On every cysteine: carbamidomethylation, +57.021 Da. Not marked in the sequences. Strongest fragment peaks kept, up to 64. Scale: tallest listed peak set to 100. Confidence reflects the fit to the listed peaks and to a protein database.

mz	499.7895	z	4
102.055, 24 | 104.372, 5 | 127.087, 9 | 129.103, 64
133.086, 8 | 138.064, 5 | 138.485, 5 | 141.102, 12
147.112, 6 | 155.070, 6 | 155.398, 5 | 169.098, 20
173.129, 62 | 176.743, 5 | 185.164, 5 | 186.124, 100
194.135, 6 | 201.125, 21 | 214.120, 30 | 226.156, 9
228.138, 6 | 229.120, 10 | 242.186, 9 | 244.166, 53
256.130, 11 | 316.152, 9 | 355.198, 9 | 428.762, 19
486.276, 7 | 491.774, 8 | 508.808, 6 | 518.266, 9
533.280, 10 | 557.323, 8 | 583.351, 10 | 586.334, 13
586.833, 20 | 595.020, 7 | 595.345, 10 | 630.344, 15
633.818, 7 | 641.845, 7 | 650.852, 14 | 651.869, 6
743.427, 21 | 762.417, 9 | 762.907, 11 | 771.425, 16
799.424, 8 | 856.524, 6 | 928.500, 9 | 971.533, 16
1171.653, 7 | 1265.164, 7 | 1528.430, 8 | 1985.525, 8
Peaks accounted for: 186.124 -> a2 | 129.103 -> y1-H2O | 173.129 -> internal-SI-CO | 244.166 -> y2 | 214.120 -> b2 | 102.055 -> immonium E | 743.427 -> y6 | 201.125 -> internal-SI | 428.762 -> y7 2+ | 971.533 -> y8 | 771.425 -> y13 2+ | 630.344 -> y5 | 650.852 -> y11 2+ | 586.334 -> y10 2+ | 762.907 -> y13-NH3 2+ | 583.351 -> b5 | 229.120 -> internal-ID | 242.186 -> internal-LK | 226.156 -> y2-H2O | 762.417 -> y13-H2O 2+ | 316.152 -> internal-SID | 355.198 -> y3-H2O | 557.323 -> y14 3+ | 486.276 -> y8 2+ | 1171.653 -> y10 | 641.845 -> y11-H2O 2+ | 595.020 -> y15 3+ | 856.524 -> y7 | 147.112 -> y1
Rank 1: NVLKQLESIDIIEKEPK - high
Monoisotopic mass: 1995.1252 Da | Explained intensity: 72% | Cleavages seen: 12 of 16 | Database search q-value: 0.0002

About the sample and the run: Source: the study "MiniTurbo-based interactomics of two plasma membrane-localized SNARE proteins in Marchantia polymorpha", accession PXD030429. The biological source of the sample is Marchantia polymorpha. Enzymatic digestion was performed using trypsin. The peptide ions were fragmented by HCD; the mass spectrometer was Q Exactive.